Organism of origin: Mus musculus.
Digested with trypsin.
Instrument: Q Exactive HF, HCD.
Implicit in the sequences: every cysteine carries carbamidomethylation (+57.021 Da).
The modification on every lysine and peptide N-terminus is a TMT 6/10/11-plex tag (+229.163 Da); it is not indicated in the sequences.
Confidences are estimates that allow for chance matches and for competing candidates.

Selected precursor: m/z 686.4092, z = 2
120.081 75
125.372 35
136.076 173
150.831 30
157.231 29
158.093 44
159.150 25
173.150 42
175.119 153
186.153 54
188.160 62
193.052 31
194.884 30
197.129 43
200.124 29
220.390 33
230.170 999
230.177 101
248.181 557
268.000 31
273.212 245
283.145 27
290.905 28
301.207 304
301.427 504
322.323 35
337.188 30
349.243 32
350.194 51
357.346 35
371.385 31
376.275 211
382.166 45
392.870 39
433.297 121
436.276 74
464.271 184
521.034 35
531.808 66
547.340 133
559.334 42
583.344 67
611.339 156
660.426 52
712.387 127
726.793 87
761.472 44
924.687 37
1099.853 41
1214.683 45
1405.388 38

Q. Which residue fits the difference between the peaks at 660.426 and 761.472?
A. Spacing 101.046 -> threonine (T), residue mass 101.048.

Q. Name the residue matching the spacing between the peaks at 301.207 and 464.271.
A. The interval measures 163.064 and matches tyrosine (Y), residue mass 163.063.

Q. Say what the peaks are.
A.
ion	m/z
y1 +K	376.275
y2 +G	433.297
y3 +N	547.340
y4 +L	660.426
y5 +T	761.472
b1 +A	301.207
b2 +Y	464.271
b3 +F	611.339
b4 +T	712.387
a1	273.212
a2	436.276
a3	583.344
Imm-F	120.081
Imm-Y	136.076
whole tag	230.170

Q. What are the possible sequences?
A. AYFTLNGK - very high

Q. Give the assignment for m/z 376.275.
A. The peak at m/z 376.275 is assigned to y1, which represents the last residue (K), charge 1+.

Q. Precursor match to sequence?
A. The calculated m/z equals 686.4055; accordingly, the error equals +5.4 ppm.

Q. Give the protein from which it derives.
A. tRNA (carboxymethyluridine(34)-5-O)-methyltransferase ALKBH8 (Alkbh8, Q80Y20), residues 96 to 103.

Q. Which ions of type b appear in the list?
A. b1, b2, b3 and b4.